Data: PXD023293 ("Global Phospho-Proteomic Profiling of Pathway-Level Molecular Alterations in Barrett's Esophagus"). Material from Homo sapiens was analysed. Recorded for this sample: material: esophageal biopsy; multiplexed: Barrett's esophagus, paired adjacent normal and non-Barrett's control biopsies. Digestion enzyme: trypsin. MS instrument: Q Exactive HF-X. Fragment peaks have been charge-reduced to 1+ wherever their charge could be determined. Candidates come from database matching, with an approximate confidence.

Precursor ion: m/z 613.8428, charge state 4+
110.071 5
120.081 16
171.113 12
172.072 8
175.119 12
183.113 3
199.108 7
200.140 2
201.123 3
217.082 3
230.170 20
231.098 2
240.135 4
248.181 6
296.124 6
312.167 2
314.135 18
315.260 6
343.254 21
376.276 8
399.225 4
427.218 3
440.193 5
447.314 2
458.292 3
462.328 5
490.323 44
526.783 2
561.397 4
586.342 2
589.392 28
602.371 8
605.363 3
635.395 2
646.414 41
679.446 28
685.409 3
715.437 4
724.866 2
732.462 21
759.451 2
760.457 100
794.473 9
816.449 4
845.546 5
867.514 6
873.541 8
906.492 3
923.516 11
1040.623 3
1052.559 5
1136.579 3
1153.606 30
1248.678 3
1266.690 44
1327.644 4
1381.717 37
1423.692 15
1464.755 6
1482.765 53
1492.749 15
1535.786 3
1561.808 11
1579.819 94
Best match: (+229.16)-LFVGNLPTDITEEDFK(+229.16)R (0.99)
PTMs: a TMT 6/10/11-plex tag on the N-terminus and a TMT 6/10/11-plex tag on K16; Calculated monoisotopic mass: 2451.3415 Da; Precursor mass error: +0.2 ppm; Explained intensity: 86%; Cleavages seen: 15 of 16; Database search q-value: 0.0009; Protein's organism: Homo sapiens
Interpreted peaks: 760.457 -> b5 | 1579.819 -> y11 | 1482.765 -> y10 | 490.323 -> b2 | 1266.690 -> y8 | 646.414 -> b4 | 1381.717 -> y9 | 1153.606 -> y7 | 679.446 -> y3 | 589.392 -> b3 | 732.462 -> a5 | 343.254 -> b1 | 230.170 -> tag ion | 314.135 -> int PTD | 120.081 -> F immonium | 175.119 -> y1 | 171.113 -> int PT-CO | 923.516 -> y5 | 1561.808 -> y11-H2O | 794.473 -> y4 | 873.541 -> b6 | 172.072 -> int GN | 199.108 -> int PT | 1464.755 -> y10-H2O | 315.260 -> a1 | 296.124 -> int PTD-H2O | 845.546 -> a6 | 1052.559 -> y6 | 462.328 -> a2 | 561.397 -> a3 | 217.082 -> int TD | 427.218 -> int LPTD | 906.492 -> y5-NH3 | 1248.678 -> y8-H2O | 1136.579 -> y7-NH3 | 526.783 -> y6^2 | 231.098 -> int TE